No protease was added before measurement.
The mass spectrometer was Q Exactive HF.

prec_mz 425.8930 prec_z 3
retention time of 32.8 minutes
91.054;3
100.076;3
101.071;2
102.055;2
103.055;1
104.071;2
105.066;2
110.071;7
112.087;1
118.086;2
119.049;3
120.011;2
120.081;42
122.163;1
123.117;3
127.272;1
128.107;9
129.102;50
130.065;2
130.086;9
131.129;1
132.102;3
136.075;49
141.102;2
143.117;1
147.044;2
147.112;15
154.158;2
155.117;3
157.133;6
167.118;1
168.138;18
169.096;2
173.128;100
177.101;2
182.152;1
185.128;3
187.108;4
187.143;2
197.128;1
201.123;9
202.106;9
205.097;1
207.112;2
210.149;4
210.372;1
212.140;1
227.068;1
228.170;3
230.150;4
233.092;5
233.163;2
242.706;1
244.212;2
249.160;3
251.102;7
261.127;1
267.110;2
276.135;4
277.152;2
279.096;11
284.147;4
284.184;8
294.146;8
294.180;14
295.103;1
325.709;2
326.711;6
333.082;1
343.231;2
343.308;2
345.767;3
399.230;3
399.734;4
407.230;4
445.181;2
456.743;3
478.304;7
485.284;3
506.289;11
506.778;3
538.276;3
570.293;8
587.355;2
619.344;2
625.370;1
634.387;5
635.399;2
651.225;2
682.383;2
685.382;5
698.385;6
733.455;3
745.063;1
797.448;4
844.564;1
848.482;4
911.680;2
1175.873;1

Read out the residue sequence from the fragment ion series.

The precursor ion (m/z 425.8930, charge 3+) has a neutral mass of 1274.657 Da.

y series read C-terminus first; origin at water plus a proton (19.018):
y1 147.112: +128.094 = K
y2 294.146: +147.034 = M(+15.99)
y3 407.230: +113.084 = L/I
y4 570.293: +163.063 = Y
y5 698.385: +128.092 = K
y6 797.448: +99.063 = V
From: last y ion; to: whole peptide (MH+); difference: 478.22 = residues not identified by this step

The steps fix [478.22]VKYLM(ox)K, where a mass stands for residues that they leave open. Read L as L or I.

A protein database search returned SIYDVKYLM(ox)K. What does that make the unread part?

478.22 = SIYD (calculated 478.206)
Calculated mass 1274.658 Da; observed 1274.657 Da.

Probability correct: 99%
Fragment ions:
y1	147.11
y2	294.15
y3	407.23
y4	570.29
y5	698.39
y6	797.45
y6++	399.23
y7++	456.74
y8++	538.28
b2	201.12
y1-H2O	129.10
y1-NH3	130.09
y2-CH4SO	230.15
y2-H2O	276.14
y3-CH4SO	343.23
y5-CH4SO	634.39
y6-CH4SO	733.46
y7-CH4SO	848.48
a2	173.13
imm Y	136.08